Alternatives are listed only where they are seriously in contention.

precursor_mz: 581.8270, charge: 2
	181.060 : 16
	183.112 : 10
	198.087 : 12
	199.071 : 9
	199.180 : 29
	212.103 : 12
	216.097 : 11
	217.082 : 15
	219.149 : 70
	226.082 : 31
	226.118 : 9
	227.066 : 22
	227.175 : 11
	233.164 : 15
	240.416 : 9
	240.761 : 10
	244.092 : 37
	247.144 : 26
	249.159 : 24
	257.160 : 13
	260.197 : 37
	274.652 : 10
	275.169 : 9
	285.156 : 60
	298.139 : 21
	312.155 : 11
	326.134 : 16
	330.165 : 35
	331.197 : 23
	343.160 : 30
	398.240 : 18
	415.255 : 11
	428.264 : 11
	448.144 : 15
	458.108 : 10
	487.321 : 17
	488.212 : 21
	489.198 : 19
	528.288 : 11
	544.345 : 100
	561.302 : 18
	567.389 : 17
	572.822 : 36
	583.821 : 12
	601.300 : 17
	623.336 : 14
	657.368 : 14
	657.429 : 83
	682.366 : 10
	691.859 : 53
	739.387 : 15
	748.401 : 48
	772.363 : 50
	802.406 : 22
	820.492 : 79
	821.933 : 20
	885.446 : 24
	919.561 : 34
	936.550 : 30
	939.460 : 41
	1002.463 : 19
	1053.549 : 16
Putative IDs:
#1 QDVYIGNIIK, probability 99%
Formula: C53H87N13O16
Error: +0.1 ppm
Matched intensity: 51%
Cleavages seen: 6 of 9
Taxon: Chlorobaculum tepidum
Observed mass: 1161.639 Da
Order not fixed by the main ion series: Q1-D2, N7-I8, I9-K10
Explained peaks: 260.197 is y(2), 487.321 is y(4), 544.345 is y(5), 657.429 is y(6), 820.492 is y(7), 919.561 is y(8), 244.092 is b(2), 343.160 is b(3), 226.082 is b(2)-H2O, 227.066 is b(2)-NH3, 326.134 is b(3)-NH3, 488.212 is b(4)-H2O, 489.198 is b(4)-NH3, 601.300 is b(5)-H2O, 772.363 is b(7)-H2O, 885.446 is b(8)-H2O, 216.097 is a(2), 572.822 is precursor-H2O++, 199.180 is int. II-CO, 227.175 is int. II, 285.156 is int. IGN, 398.240 is int. IGNI

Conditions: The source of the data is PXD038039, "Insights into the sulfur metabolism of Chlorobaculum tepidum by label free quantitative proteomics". Species sampled: Chlorobaculum tepidum TLS. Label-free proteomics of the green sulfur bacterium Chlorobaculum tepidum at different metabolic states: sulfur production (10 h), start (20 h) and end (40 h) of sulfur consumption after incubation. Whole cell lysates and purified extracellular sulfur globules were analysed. Sample conditions: material: whole cell lysate; time: 20 hours post incubation. The protein sample was treated with trypsin for digestion. Which fragmentation method? HCD.